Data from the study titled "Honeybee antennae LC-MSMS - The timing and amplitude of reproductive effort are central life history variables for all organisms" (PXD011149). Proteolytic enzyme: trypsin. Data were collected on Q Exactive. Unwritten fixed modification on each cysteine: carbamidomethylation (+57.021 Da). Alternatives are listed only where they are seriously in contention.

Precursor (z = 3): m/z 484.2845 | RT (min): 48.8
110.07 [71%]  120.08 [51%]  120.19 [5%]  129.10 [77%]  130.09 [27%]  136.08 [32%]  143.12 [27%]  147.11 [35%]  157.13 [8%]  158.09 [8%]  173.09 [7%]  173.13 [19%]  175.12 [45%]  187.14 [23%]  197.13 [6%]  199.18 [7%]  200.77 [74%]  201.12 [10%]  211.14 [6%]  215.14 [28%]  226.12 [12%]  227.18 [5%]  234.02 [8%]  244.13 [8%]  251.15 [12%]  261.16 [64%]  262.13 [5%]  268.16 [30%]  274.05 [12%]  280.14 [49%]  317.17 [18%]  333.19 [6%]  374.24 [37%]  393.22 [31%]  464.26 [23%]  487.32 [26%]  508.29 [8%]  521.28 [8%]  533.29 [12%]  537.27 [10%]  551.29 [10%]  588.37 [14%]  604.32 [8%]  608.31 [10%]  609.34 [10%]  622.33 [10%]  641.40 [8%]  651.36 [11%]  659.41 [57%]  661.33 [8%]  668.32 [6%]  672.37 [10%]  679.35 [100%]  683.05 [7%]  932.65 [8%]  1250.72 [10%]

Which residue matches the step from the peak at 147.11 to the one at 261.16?
Gap 114.05: asparagine (N), residue mass 114.04.

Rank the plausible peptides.
1. AAHLASAGIATLLNK (confident, 99%)

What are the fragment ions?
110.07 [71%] [immonium H]  120.08 [51%] [n/a]  120.19 [5%] [n/a]  129.10 [77%] [y1-18]  130.09 [27%] [y1-17]  136.08 [32%] [n/a]  143.12 [27%] [n/a]  147.11 [35%] [y1]  157.13 [8%] [n/a]  158.09 [8%] [n/a]  173.09 [7%] [internal-AT]  173.13 [19%] [n/a]  175.12 [45%] [n/a]  187.14 [23%] [internal-TL-28]  197.13 [6%] [internal-TL-18]  199.18 [7%] [internal-LL-28]  200.77 [74%] [n/a]  201.12 [10%] [n/a]  211.14 [6%] [n/a]  215.14 [28%] [internal-TL]  226.12 [12%] [n/a]  227.18 [5%] [internal-LL]  234.02 [8%] [n/a]  244.13 [8%] [y2-17]  251.15 [12%] [internal-HL]  261.16 [64%] [y2]  262.13 [5%] [b3-18]  268.16 [30%] [n/a]  274.05 [12%] [n/a]  280.14 [49%] [b3]  317.17 [18%] [n/a]  333.19 [6%] [n/a]  374.24 [37%] [y3]  393.22 [31%] [b4]  464.26 [23%] [b5]  487.32 [26%] [y4]  508.29 [8%] [n/a]  521.28 [8%] [n/a]  533.29 [12%] [b6-18]  537.27 [10%] [n/a]  551.29 [10%] [b6]  588.37 [14%] [y5]  604.32 [8%] [b7-18]  608.31 [10%] [n/a]  609.34 [10%] [n/a]  622.33 [10%] [b7]  641.40 [8%] [y6-18]  651.36 [11%] [a8]  659.41 [57%] [y6]  661.33 [8%] [b8-18]  668.32 [6%] [n/a]  672.37 [10%] [n/a]  679.35 [100%] [b8]  683.05 [7%] [n/a]  932.65 [8%] [n/a]  1250.72 [10%] [n/a]

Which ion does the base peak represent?
What appears at m/z 679.35 is b8, namely the first 8 residues (AAHLASAG), charge 1+.